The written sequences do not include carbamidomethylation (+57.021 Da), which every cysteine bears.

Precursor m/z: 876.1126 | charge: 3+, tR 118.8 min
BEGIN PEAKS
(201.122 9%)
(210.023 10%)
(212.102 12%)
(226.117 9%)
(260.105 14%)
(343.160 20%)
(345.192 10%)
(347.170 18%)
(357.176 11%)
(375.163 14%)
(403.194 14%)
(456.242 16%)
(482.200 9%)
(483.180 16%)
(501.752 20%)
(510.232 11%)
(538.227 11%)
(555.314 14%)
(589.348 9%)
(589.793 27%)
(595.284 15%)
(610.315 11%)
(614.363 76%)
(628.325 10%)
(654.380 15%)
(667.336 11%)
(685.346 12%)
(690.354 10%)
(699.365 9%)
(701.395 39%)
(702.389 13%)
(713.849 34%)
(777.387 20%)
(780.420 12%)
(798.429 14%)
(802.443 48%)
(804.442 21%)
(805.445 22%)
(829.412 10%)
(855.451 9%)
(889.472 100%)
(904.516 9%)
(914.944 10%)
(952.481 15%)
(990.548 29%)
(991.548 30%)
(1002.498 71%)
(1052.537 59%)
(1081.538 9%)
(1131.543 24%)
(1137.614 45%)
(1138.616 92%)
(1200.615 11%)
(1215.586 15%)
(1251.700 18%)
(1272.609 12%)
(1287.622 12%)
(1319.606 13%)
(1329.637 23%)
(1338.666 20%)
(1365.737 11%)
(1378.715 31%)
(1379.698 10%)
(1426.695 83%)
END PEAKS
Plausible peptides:
1) GAVDLTAGIGPFTPGGYYSTSPAAVTR: 99%
Modified residues: none; Molecular formula: C118H180N30O38; Calculated monoisotopic mass: 2625.3075 Da; Precursor mass error: +3.2 ppm; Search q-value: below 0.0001; Protein: Glucose dehydrogenase (gcd, Q9I1I5); Taxon: Pseudomonas aeruginosa; Observed mass: 2625.316 Da
Peaks accounted for: y6 = 614.363, y7 = 701.395, y8 = 802.443, y9 = 889.472, y10 = 1052.537, y11 = 1215.586, y12 = 1272.609, y13 = 1329.637, y14 = 1426.695, y14++ = 713.849, y18++ = 914.944, b4 = 343.160, b5 = 456.242, b7 = 628.325, b8 = 685.346, b9 = 798.429, b10 = 855.451, b13 = 1200.615, y16-NH3++ = 829.412, b7-H2O = 610.315, b8-H2O = 667.336, b9-H2O = 780.420, int. VT = 201.122, int. PGG = 212.102, int. TSPA = 357.176, int. PGGY = 375.163, int. GPFT = 403.194, int. PGGYY = 538.227

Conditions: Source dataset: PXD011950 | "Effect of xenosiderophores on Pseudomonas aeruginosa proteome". The sample derives from Pseudomonas aeruginosa PAO1. Cleavage enzyme: trypsin. Source instrument: Q Exactive.